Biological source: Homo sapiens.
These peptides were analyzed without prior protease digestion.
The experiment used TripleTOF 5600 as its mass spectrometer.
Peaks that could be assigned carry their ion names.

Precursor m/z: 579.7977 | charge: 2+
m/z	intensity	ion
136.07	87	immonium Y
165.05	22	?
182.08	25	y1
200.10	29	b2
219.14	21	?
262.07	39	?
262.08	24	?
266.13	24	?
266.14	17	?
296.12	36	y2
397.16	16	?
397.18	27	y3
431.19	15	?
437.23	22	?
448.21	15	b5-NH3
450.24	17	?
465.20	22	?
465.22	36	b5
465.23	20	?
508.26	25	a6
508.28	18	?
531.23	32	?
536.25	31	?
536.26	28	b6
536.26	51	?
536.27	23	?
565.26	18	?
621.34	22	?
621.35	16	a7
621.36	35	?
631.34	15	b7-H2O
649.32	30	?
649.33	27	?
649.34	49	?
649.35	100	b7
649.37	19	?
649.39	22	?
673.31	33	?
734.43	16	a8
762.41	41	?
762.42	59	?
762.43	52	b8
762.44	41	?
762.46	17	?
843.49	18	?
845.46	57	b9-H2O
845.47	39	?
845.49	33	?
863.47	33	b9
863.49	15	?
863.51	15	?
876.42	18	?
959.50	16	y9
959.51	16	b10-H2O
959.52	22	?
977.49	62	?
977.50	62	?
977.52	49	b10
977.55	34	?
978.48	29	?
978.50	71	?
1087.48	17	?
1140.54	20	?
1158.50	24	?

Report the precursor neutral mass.
Neutral mass: 1157.581 Da; formula: (m/z − 1.00728) × 2.

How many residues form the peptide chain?
The peptide has 11 residues.

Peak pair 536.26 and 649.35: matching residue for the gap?
A difference of 113.09 is observed; it matches leucine or isoleucine (L/I), residue mass 113.08.

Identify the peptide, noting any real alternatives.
{"AQAGHAIITNY": "secure, 99%"}

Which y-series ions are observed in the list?
y1, y2, y3 and y9.

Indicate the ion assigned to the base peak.
m/z 649.35 is labelled b7, which refers to the first 7 residues (AQAGHAI), charge 1+.